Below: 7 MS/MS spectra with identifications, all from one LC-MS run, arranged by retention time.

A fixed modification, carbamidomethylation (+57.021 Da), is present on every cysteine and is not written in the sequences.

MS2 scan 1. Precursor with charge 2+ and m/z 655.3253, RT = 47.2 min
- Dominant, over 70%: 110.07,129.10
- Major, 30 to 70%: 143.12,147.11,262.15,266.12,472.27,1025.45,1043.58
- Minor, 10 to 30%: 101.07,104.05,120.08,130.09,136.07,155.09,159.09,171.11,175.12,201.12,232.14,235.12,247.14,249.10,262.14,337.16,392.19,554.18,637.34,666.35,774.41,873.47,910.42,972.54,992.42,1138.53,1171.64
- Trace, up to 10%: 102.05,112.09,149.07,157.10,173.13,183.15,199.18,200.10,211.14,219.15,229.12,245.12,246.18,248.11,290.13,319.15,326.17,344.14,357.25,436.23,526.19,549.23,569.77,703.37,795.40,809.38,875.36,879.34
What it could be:
- GLIDDEGHPLDK picked at isotope +1 | 99%
Chemical formula: C56H89N15O21
Calculated mass: 1307.6357 Da
Matched intensity: 44%
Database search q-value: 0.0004
Fragment assignments: 147.11 -> y1, 262.14 -> y2, 472.27 -> y4, 666.35 -> y6, 795.40 -> y7, 910.42 -> y8, 1025.45 -> y9, 1138.53 -> y10, 569.77 -> y10^2, 171.11 -> b2, 129.10 -> y1-H2O, 130.09 -> y1-NH3, 143.12 -> a2, 326.17 -> int PLD, 344.14 -> int IDD, 102.05 -> imm. E, 110.07 -> imm. H

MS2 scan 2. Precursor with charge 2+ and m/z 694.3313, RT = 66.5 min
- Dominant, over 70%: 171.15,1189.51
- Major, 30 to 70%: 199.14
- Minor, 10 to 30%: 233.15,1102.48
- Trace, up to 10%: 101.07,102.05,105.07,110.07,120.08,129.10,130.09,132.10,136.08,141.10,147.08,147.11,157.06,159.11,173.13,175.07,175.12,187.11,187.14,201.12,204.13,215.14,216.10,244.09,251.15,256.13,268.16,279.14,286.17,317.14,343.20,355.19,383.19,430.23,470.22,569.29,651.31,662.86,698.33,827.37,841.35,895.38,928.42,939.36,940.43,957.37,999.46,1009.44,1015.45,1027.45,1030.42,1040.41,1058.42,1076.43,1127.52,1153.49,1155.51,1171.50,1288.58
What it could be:
- VVSSSTEEVSQTL + a sodium ion in place of a proton (+21.982 Da) (site open) | 90%
Fragment assignments: 132.10 -> y1, 233.15 -> y2, 698.33 -> y6, 827.37 -> y7, 928.42 -> y8, 1015.45 -> y9, 1102.48 -> y10, 1189.51 -> y11, 1288.58 -> y12, 199.14 -> b2, 286.17 -> b3, 841.35 -> b8, 940.43 -> b9, 1027.45 -> b10, 1155.51 -> b11, 215.14 -> y2-H2O, 343.20 -> y3-H2O, 430.23 -> y4-H2O, 1171.50 -> y11-H2O, 268.16 -> b3-H2O, 355.19 -> b4-H2O, 1009.44 -> b10-H2O, 171.15 -> a2, 999.46 -> a10, 1127.52 -> a11, 147.08 -> int SS-CO, 157.06 -> int SS-H2O, 159.11 -> int VS-CO, 175.07 -> int SS, 187.11 -> int VS, 216.10 -> int SQ, 317.14 -> int SQT, 101.07 -> imm. Q, 102.05 -> imm. E

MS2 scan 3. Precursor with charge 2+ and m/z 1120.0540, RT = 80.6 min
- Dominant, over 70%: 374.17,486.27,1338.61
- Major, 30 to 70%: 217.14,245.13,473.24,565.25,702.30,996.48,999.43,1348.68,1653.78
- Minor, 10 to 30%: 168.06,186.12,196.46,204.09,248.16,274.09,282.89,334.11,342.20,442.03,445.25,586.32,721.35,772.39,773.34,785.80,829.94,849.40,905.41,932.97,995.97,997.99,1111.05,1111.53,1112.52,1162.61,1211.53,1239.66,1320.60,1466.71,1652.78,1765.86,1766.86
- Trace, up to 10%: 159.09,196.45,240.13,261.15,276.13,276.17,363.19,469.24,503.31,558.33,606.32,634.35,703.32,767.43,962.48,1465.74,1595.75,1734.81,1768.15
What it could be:
- MLEVLGEKPELPEAHSDDTK picked at isotope +1 | 99%
Chemical formula: C96H156N24O35S
Calculated mass: 2237.0886 Da
Matched intensity: 59%
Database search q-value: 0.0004
Fragment assignments: 248.16 -> y2, 363.19 -> y3, 565.25 -> y5, 702.30 -> y6, 773.34 -> y7, 999.43 -> y9, 1112.52 -> y10, 1338.61 -> y12, 1466.71 -> y13, 1595.75 -> y14, 1652.78 -> y15, 1765.86 -> y16, 932.97 -> y17^2, 245.13 -> b2, 374.17 -> b3, 473.24 -> b4, 586.32 -> b5, 772.39 -> b7, 1239.66 -> b11, 995.97 -> b18^2, 1320.60 -> y12-H2O, 217.14 -> a2, 445.25 -> a4, 558.33 -> a5, 342.20 -> int LEV, 996.48 -> b18^2+i, 1653.78 -> y15+i, 1766.86 -> y16+i

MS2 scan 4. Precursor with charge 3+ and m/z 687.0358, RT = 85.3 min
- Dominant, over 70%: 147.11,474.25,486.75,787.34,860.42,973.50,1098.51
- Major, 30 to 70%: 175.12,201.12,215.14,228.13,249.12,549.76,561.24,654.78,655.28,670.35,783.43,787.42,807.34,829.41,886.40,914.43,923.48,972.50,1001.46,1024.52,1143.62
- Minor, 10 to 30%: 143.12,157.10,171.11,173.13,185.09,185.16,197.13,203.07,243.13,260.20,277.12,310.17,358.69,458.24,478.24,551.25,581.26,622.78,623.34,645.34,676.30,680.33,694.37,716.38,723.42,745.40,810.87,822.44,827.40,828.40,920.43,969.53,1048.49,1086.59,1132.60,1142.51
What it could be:
- LSVHHAAAQGLIDQGHLYK picked at isotope +1 | 99%
Chemical formula: C92H144N28O26
Calculated mass: 2057.0807 Da
Matched intensity: 30%
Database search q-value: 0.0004
Fragment assignments: 147.11 -> y1, 310.17 -> y2, 745.40 -> y6, 860.42 -> y7, 973.50 -> y8, 1086.59 -> y9, 1143.62 -> y10, 201.12 -> b2, 645.34 -> b6, 716.38 -> b7, 358.69 -> b7^2, 787.42 -> b8, 458.24 -> b9^2, 972.50 -> b10, 486.75 -> b10^2, 478.24 -> b10-NH3^2, 173.13 -> a2

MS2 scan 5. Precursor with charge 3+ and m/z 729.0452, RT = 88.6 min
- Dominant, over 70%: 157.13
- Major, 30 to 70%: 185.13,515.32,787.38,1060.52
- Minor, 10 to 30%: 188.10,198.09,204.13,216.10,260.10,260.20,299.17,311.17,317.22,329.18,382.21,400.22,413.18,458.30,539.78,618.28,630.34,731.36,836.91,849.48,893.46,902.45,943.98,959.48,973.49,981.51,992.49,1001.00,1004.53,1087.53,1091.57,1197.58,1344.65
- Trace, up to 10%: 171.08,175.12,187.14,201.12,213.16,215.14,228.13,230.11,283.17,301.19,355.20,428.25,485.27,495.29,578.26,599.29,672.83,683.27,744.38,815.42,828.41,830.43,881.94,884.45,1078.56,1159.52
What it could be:
- AINTLVTQFHSASANN(deam)GPTLK | 99%
Chemical formula: C95H153N27O32
Calculated mass: 2184.1175 Da
Mass error: -1.7 ppm
Matched intensity: 71%
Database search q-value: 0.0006
Fragment assignments: 260.20 -> y2, 458.30 -> y4, 515.32 -> y5, 630.34 -> y6, 744.38 -> y7, 815.42 -> y8, 902.45 -> y9, 973.49 -> y10, 1060.52 -> y11, 1197.58 -> y12, 599.29 -> y12^2, 1344.65 -> y13, 672.83 -> y13^2, 787.38 -> y15^2, 836.91 -> y16^2, 893.46 -> y17^2, 943.98 -> y18^2, 1001.00 -> y19^2, 185.13 -> b2, 299.17 -> b3, 400.22 -> b4, 828.41 -> y16-NH3^2, 992.49 -> y19-NH3^2, 382.21 -> b4-H2O, 495.29 -> b5-H2O, 157.13 -> a2, 187.14 -> int TL-CO, 188.10 -> int NT-CO, 198.09 -> int NT-H2O, 201.12 -> int VT, 213.16 -> int LV, 215.14 -> int TL, 216.10 -> int NT, 228.13 -> int IN, 230.11 -> int TQ, 311.17 -> int INT-H2O, 329.18 -> int INT, 428.25 -> int NTLV

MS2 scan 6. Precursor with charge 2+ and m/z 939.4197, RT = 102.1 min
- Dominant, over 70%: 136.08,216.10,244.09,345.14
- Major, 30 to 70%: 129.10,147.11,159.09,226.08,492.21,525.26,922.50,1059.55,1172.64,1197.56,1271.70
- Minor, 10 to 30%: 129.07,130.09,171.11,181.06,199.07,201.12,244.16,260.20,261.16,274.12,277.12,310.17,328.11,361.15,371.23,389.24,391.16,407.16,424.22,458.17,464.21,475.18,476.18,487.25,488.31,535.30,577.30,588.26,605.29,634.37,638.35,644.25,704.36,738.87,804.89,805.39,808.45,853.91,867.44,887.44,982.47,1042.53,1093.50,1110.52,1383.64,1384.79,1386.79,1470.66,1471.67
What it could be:
- ENYSWSQDYTDVEIK picked at isotope +1 | 99%
Chemical formula: C83H117N19O31
Calculated mass: 1875.8163 Da
Matched intensity: 46%
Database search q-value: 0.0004
Fragment assignments: 147.11 -> y1, 260.20 -> y2, 389.24 -> y3, 488.31 -> y4, 867.44 -> y7, 982.47 -> y8, 1110.52 -> y9, 1197.56 -> y10, 1383.64 -> y11, 1470.66 -> y12, 244.09 -> b2, 407.16 -> b3, 129.10 -> y1-H2O, 130.09 -> y1-NH3, 371.23 -> y3-H2O, 1093.50 -> y9-NH3, 226.08 -> b2-H2O, 476.18 -> b4-H2O, 216.10 -> a2, 361.15 -> int SWS, 136.08 -> imm. Y, 159.09 -> imm. W, 1471.67 -> y12+i

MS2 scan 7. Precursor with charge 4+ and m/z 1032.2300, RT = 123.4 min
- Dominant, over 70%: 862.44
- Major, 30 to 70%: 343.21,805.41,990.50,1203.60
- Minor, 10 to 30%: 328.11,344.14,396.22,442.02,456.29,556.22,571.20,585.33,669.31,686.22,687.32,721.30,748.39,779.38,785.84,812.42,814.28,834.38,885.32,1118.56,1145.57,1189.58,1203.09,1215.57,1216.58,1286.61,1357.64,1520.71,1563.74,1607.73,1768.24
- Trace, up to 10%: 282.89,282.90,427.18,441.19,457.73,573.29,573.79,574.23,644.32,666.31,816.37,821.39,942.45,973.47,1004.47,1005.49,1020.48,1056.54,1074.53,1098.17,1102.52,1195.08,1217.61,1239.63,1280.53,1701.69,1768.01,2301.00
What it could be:
- ETLDDLFPDDQDDQAPGIQPSHGSAAAAAAQQGGYEIPAR picked at isotope +3 | 85%
Chemical formula: C175H264N50O66
Calculated mass: 4121.8839 Da
Matched intensity: 59%
Fragment assignments: 343.21 -> y3, 456.29 -> y4, 585.33 -> y5, 748.39 -> y6, 805.41 -> y7, 862.44 -> y8, 990.50 -> y9, 1118.56 -> y10, 1189.58 -> y11, 1005.49 -> y21^2, 1203.09 -> y25^2, 574.23 -> b5, 687.32 -> b6, 834.38 -> b7, 973.47 -> y9-NH3, 1145.57 -> y24-H2O^2, 441.19 -> b4-H2O, 556.22 -> b5-H2O, 669.31 -> b6-H2O, 816.37 -> b7-H2O, 328.11 -> int PDD, 344.14 -> int LDD, 396.22 -> int PGIQ, 571.20 -> int PDDQD, 686.22 -> int PDDQDD, 1203.60 -> y25^2+i

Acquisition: Species of origin: Sparus aurata. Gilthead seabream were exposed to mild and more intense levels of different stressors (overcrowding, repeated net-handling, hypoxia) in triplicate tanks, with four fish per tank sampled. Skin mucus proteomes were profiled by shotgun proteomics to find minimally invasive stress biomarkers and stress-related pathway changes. Digestion protease: trypsin. Tandem mass spectra were obtained on Q Exactive.